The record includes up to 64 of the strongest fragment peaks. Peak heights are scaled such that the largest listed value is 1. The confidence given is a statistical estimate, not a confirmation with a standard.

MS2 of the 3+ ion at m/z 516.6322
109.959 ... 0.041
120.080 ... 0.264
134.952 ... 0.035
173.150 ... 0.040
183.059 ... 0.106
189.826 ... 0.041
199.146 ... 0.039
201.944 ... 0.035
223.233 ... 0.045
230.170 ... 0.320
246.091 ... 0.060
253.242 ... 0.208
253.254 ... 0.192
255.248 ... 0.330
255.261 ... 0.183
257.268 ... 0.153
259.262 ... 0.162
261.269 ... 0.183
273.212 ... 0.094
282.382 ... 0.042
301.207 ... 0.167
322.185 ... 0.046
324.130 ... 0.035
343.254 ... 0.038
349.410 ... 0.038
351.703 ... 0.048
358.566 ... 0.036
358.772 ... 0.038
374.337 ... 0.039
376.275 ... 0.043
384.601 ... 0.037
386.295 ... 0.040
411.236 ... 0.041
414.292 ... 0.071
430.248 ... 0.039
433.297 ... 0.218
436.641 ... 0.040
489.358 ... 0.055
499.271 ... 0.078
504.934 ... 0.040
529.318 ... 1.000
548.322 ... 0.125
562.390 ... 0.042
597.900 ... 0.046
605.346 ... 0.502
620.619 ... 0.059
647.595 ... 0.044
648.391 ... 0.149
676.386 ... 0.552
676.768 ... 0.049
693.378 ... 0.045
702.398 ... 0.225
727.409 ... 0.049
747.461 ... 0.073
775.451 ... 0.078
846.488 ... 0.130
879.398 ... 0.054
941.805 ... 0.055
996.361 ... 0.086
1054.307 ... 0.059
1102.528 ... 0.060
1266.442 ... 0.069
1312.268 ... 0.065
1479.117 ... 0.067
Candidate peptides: {"[TMT6plex]-ALDFVAPGN[Deamidated]GK[TMT6plex]": "secure, 99%"}
Monoisotopic mass: 1546.8761 Da; Mass error: -0.9 ppm; Explained intensity: 55%; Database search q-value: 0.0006
Assignments: 120.080 = immonium F; 230.170 = tag ion; 273.212 = a1; 301.207 = b1; 351.703 = y5^2; 376.275 = y1; 386.295 = a2; 414.292 = b2; 433.297 = y2; 529.318 = b3; 548.322 = y3; 605.346 = y4; 648.391 = a4; 676.386 = b4; 702.398 = y5; 747.461 = a5; 775.451 = b5; 846.488 = b6

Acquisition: The sample was obtained from Mytilus galloprovincialis. The sample: material: oocytes; multiplexed conditions: seawater control, DMSO 1.5 M, ethylene glycol 1.5 M, each cryoprotectant with flash freezing or monitored slow freezing; fraction: 4. Digestion was done with trypsin. Instrument of acquisition: LTQ Orbitrap Elite.